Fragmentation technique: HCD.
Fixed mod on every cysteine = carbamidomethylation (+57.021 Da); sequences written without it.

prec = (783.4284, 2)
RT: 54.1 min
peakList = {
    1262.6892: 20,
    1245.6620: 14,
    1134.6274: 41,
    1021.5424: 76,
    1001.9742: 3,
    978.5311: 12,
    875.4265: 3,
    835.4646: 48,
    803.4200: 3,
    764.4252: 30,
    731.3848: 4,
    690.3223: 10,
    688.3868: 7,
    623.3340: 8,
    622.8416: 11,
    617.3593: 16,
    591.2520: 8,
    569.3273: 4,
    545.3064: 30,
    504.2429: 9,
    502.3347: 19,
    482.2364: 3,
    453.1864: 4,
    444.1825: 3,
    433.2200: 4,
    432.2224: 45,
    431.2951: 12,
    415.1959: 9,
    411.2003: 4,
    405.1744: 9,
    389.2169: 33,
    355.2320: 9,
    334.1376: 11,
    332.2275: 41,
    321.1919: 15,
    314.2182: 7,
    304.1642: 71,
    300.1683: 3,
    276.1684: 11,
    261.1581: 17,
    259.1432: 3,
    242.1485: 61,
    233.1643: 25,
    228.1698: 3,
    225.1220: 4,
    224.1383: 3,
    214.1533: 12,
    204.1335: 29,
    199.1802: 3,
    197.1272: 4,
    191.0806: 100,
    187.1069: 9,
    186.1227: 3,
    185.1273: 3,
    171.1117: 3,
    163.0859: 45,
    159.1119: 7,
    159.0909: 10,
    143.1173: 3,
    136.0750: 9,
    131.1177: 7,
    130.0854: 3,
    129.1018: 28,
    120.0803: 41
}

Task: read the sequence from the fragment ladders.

Charge 2+ and m/z 783.4284 put the neutral mass of the precursor at 1564.842 Da.

y-ion ladder, read starting at the C-terminus, from H2O plus a proton (19.018):
y2 204.1335: +185.1157 = possibly G + K
y3 332.2275: +128.0940 = K
y4 431.2951: +99.0676 = V
y5 502.3347: +71.0396 = A
y6 617.3593: +115.0246 = D
y7 764.4252: +147.0659 = F
y8 835.4646: +71.0394 = A
y9 1021.5424: +186.0778 = W
y10 1134.6274: +113.0850 = L/I
y11 1262.6892: +128.0618 = Q
From the end of the y ladder to the whole peptide (MH+): 303.16 = possibly F + R

b ions: N-terminus first, starting mass one proton (1.007):
b1 191.0806: +190.0733 = F with the terminal +43.01
b2 304.1642: +113.0836 = L/I
b3 432.2224: +128.0582 = Q
b4 545.3064: +113.0840 = L/I
b5 731.3848: +186.0784 = W

So far the sequence reads (+43.01)-FLQLWAFDAVK[gap 185.1157], with masses in place of the unread parts. Leu and Ile weigh the same, so both are written L.

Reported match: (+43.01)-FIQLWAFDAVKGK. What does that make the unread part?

GK weighs 185.116, for the gap of 185.1157.
Calculated mass 1564.840 Da; observed 1564.842 Da.

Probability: 99%
Peak assignments: immonium F 120.0803 | y1-H2O 129.1018 | y1-NH3 130.0854 | int. AV-CO 143.1173 | immonium W 159.0909 | a1 163.0859 | int. AV 171.1117 | y2-H2O 186.1227 | y2-NH3 187.1069 | b1 191.0806 | y2 204.1335 | int. IQ-CO 214.1533 | int. VK 228.1698 | int. IQ 242.1485 | a2 276.1684 | int. LW 300.1683 | b2 304.1642 | y3-H2O 314.2182 | y3 332.2275 | int. AFD 334.1376 | int. IQL 355.2320 | int. AFDA 405.1744 | b3-NH3 415.1959 | y4 431.2951 | b3 432.2224 | y5 502.3347 | b4 545.3064 | y6 617.3593 | y11-H2O^2 622.8416 | y11-NH3^2 623.3340 | y12^2 688.3868 | b5 731.3848 | y7 764.4252 | y8 835.4646 | y9 1021.5424 | y10 1134.6274 | y11-NH3 1245.6620 | y11 1262.6892